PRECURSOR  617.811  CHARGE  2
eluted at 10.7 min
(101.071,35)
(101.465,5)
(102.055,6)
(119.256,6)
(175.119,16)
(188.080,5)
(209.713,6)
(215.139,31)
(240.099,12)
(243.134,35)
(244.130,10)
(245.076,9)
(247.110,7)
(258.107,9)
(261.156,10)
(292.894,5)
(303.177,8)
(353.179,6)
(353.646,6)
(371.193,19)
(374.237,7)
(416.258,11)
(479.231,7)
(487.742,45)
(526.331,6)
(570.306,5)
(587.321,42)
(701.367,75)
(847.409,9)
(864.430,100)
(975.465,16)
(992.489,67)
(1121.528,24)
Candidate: IEQYNGNLQR
How sure: very high
Runners-up: -
Theoretical neutral mass: 1233.6102 Da
Backbone bonds with an ion: 8 of 9
Protein: ATP-dependent protease subunit HslV (hslV, A0A2A5TGG3)
Position in protein: 74-83
Taxon: Eubacterium maltosivorans
Observed mass: 1233.607 Da
Peak labels: 175.12 [y1], 303.18 [y2], 416.26 [y3], 587.32 [y5], 701.37 [y6], 864.43 [y7], 992.49 [y8], 1121.53 [y9], 243.13 [b2], 371.19 [b3], 847.41 [y7-NH3], 975.47 [y8-NH3], 353.18 [b3-H2O], 215.14 [a2], 240.10 [int(EQ-H2O)], 258.11 [int(EQ)], 101.07 [immonium Q], 102.06 [immonium E]

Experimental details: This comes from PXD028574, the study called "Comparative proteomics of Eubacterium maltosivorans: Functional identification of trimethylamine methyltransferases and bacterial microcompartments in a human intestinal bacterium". Derived from Eubacterium maltosivorans. Sample conditions: material: cells; medium: basal medium with 2.5 g/L peptone and 2.5 g/L yeast extract; treatment: carnitine; dose: 20 mM; time: late exponential phase. The peptides come from proteins digested with trypsin. The mass spectrometer used was Orbitrap Exploris 480, with HCD as the fragmentation method.